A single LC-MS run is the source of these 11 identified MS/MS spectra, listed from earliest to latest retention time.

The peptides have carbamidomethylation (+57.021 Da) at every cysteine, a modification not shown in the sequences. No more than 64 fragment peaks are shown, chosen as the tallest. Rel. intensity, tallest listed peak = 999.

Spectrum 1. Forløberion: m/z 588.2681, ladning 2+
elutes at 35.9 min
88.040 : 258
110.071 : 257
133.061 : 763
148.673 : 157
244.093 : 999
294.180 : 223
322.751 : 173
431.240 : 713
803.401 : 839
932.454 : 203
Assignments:
294.180  y2
431.240  y3
803.401  y7
932.454  y8
244.093  b2
88.040  a1
110.071  immonium H
Peptide call: DQEGSEVHFK, 90%
Organism: Chlamydomonas reinhardtii
Observed mass: 1174.522 Da
Stretches of unproven order: D1-Q2, G4-V7, F9-K10

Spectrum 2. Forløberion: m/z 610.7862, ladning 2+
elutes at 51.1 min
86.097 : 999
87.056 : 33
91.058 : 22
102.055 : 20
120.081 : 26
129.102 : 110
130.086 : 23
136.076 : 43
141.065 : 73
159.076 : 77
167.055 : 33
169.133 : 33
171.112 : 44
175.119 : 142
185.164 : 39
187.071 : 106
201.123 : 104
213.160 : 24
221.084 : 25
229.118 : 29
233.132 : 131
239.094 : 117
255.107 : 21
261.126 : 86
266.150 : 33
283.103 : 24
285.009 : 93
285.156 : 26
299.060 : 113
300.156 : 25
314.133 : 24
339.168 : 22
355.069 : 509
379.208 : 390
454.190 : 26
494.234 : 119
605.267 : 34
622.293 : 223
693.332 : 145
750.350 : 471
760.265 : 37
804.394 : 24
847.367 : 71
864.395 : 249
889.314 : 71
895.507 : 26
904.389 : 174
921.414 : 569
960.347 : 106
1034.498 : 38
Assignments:
175.119  y1
379.208  y3
494.234  y4
622.293  y5
693.332  y6
750.350  y7
864.395  y8
921.414  y9
1034.498  y10
187.071  b2
300.156  b3
605.267  y5-NH3
847.367  y8-NH3
904.389  y9-NH3
339.168  b4-H2O
454.190  b5-NH3
159.076  a2
171.112  internal LG
201.123  internal DL-CO
229.118  internal DL
285.156  internal LGN
86.097  immonium L/I
87.056  immonium N
120.081  immonium F
Peptide call: ADLGNGAQDGFR, 99%
Organism: Chlamydomonas reinhardtii
Observed mass: 1219.558 Da
Stretches of unproven order: A1-D2, G10-F11

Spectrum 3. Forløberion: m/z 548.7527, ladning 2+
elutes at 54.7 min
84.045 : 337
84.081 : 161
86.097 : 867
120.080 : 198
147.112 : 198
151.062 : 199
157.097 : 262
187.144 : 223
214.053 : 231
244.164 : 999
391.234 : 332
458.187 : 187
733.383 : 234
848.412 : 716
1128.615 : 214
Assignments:
147.112  y1
244.164  y2
391.234  y3
733.383  y6
848.412  y7
458.187  internal DQVD
84.045  immonium Q-NH3
84.081  immonium K-NH3
120.080  immonium F
Peptide call: TM(ox)DQVDFPK, 99%
Organism: Chlamydomonas reinhardtii
Observed mass: 1095.491 Da
Stretches of unproven order: T1-M2, Q4-D6

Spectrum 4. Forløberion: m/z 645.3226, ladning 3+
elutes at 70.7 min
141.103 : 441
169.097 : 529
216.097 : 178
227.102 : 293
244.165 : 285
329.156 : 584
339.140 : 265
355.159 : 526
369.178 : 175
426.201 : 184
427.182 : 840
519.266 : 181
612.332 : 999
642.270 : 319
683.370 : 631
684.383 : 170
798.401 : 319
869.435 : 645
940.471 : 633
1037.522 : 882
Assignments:
244.165  y2
612.332  y6
683.370  y7
798.401  y8
869.435  y9
940.471  y10
1037.522  y11
519.266  y11^2+
216.097  b2
642.270  b6
141.103  internal AP-CO
169.097  internal AP
227.102  internal PE
355.159  internal PAAD
369.178  internal APAE
427.182  internal PEEA
Peptide call: TNPEEAIAAPAADAPAEAPK, 90%
Organism: Chlamydomonas reinhardtii
Observed mass: 1932.946 Da
Stretches of unproven order: T1-N2, P3-A6, I7-A9, P15-A18, P19-K20

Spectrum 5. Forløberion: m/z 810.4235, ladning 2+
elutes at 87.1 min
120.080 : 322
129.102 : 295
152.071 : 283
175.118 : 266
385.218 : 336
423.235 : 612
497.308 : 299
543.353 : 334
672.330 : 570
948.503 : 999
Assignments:
175.118  y1
423.235  y3
385.218  b3
672.330  b6
120.080  immonium F
Peptide call: RIDATDTPVIDFTR, 90%
Organism: Chlamydomonas reinhardtii
Observed mass: 1618.832 Da
Stretches of unproven order: R1-D3, A4-D6, T7-D11, F12-T13

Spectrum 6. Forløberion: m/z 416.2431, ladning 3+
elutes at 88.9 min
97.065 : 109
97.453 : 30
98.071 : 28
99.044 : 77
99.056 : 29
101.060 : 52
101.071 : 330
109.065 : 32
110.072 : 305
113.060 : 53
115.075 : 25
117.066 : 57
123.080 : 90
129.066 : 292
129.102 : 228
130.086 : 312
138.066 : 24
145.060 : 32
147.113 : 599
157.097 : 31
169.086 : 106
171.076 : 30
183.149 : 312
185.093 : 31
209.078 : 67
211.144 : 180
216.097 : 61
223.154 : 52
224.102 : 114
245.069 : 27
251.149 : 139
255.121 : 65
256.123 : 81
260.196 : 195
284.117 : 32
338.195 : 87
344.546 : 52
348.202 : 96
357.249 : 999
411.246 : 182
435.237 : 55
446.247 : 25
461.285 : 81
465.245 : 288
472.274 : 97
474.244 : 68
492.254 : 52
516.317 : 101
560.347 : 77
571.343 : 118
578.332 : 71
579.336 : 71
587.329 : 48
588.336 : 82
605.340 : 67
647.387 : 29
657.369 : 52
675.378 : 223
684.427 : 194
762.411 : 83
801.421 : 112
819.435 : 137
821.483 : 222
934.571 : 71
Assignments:
147.113  y1
260.196  y2
357.249  y3
472.274  y4
571.343  y5
684.427  y6
821.483  y7
411.246  y7^2+
934.571  y8
516.317  y9^2+
344.546  y9^3+
588.336  y11^2+
129.066  b2
216.097  b3
129.102  y1-H2O
130.086  y1-NH3
579.336  y11-H2O^2+
101.071  a2
117.066  internal GS-CO
145.060  internal GS
157.097  internal SP-CO
183.149  internal PL-CO
185.093  internal SP
211.144  internal PL
223.154  internal LH-CO
251.149  internal LH
348.202  internal PLH
435.237  internal SPLH
461.285  internal PLHL
465.245  internal HLVD
675.378  internal PLHLVD
110.072  immonium H
Peptide call: AGSPLHLVDPLK, 99%
Organism: Chlamydomonas reinhardtii
Observed mass: 1245.707 Da
Stretches of unproven order: none

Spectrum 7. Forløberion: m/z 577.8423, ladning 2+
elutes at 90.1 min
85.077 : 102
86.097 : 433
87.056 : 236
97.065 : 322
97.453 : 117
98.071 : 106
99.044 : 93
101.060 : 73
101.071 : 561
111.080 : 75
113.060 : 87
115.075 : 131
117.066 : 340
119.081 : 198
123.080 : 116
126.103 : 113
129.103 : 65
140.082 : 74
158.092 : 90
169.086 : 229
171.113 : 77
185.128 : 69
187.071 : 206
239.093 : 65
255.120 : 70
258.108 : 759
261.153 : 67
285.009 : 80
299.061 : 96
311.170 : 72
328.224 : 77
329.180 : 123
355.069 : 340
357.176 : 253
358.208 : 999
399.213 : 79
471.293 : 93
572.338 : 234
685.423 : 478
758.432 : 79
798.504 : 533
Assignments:
261.153  y3
358.208  y4
471.293  y5
572.338  y6
685.423  y7
798.504  y8
187.071  b2
258.108  b3
357.176  b4
129.103  y1-H2O
329.180  a4
171.113  internal AV
328.224  internal ILT
86.097  immonium L/I
Peptide call: ADAVILTLPGGK, 99%
Observed mass: 1153.670 Da
Stretches of unproven order: A1-D2, G10-K12

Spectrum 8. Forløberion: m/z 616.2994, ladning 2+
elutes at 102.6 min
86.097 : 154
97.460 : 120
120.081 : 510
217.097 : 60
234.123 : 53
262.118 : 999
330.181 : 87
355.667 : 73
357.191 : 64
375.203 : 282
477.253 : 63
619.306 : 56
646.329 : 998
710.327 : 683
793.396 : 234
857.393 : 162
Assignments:
710.327  y6
355.667  y6^2+
857.393  y7
262.118  b2
375.203  b3
646.329  y6-CH4SO
793.396  y7-CH4SO
357.191  b3-H2O
234.123  a2
86.097  immonium L/I
120.081  immonium F
Peptide call: FNLFPGYM(ox)AR, 90%
Organism: Chlamydomonas reinhardtii
Observed mass: 1230.584 Da
Stretches of unproven order: F1-N2, P5-R10

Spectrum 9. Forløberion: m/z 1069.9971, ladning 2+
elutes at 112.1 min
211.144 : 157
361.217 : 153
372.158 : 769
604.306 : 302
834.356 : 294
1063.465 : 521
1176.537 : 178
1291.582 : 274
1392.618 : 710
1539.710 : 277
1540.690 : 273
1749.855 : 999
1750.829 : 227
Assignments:
361.217  y3
604.306  y5
834.356  y7
1063.465  y9
1176.537  y10
1291.582  y11
1392.618  y12
1539.710  y13
1749.855  y15
372.158  b3-H2O
211.144  internal PL
Peptide call: ELM(ox)PLFTDLTQDDQDSVR, 99%
Organism: Chlamydomonas reinhardtii
Observed mass: 2137.980 Da
Stretches of unproven order: E1-M3, P4-L5, T10-Q11, Q14-D15, S16-R18

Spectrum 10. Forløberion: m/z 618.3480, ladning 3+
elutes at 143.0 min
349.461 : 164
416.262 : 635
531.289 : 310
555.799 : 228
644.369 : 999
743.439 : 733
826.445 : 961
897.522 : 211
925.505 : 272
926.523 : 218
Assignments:
416.262  y4
531.289  y5
644.369  y6
743.439  y7
826.445  b8
925.505  b9
555.799  b11^2+
Peptide call: VADRLEAAVNAVLDAGLR, 90%
Organism: Chlamydomonas reinhardtii
Observed mass: 1852.022 Da
Stretches of unproven order: V1-A8, N10-A11, A15-R18

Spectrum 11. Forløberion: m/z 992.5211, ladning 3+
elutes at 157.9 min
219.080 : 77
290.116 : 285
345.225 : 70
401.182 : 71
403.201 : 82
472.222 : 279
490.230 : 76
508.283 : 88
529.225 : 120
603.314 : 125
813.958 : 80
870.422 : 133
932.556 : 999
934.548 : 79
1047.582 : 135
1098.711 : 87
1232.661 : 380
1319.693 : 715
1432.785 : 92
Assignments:
345.225  y3
508.283  y4
932.556  y8
1047.582  y9
1232.661  y12
1319.693  y13
1432.785  y14
219.080  b2
290.116  b3
403.201  b4
490.230  b5
603.314  b6
472.222  b5-H2O
529.225  internal PTSNE
Peptide call: AM(ox)AISLPTSNELLDAISGGADPTLLYAVR, 90%
Organism: Chlamydomonas reinhardtii
Observed mass: 2974.541 Da
Stretches of unproven order: A1-M2, P7-A15, G18-A20, P22-L25, A27-R29

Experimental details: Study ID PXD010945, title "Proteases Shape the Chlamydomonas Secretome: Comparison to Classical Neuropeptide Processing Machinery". Sample species: Chlamydomonas reinhardtii. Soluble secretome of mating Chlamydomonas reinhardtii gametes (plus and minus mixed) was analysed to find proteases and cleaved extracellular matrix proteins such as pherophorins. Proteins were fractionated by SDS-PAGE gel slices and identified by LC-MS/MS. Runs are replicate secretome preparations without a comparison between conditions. Soluble mating secretome separated by SDS-PAGE, gel slices in-gel digested with trypsin; nanoUPLC C18 reversed-phase, 3-35% acetonitrile gradient, Orbitrap Fusion DDA; Mascot search. Experimental condition: material: soluble secretome of mating gametes; extract: SDS-PAGE gel slice, tryptic digest. Protease used: trypsin. Tandem mass spectra were obtained on Orbitrap Fusion.